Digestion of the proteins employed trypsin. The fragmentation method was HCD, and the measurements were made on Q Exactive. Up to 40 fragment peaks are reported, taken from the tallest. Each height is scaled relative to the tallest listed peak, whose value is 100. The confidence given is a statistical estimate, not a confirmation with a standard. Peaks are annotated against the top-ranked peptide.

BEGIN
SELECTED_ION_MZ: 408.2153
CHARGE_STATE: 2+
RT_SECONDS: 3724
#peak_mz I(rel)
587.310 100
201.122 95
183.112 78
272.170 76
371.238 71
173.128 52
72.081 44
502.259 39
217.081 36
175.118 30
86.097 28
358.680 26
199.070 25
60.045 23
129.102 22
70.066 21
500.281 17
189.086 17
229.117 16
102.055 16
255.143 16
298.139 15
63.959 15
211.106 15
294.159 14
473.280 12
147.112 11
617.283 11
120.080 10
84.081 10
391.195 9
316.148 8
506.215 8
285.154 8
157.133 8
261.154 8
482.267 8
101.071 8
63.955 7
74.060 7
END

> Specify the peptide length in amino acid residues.
Number of residues: 7.

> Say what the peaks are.
175.12 = y1 +R | 272.17 = y2 +P | 371.24 = y3 +V | 500.28 = y4 +E | 587.31 = y5 +S | 294.16 = y5^2 | 229.12 = b2 +EV | 316.15 = b3 +S | 255.14 = y2-17 | 482.27 = y4-18 | 285.15 = y5-18^2 | 211.11 = b2-18 | 298.14 = b3-18 | 102.06 = a1 | 201.12 = a2 | 189.09 = internal SE-28 | 199.07 = internal SE-18 | 217.08 = internal SE | 60.05 = imm S | 70.07 = imm P | 72.08 = imm V

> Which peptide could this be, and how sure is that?
EVSEVPR (prob. 0.99)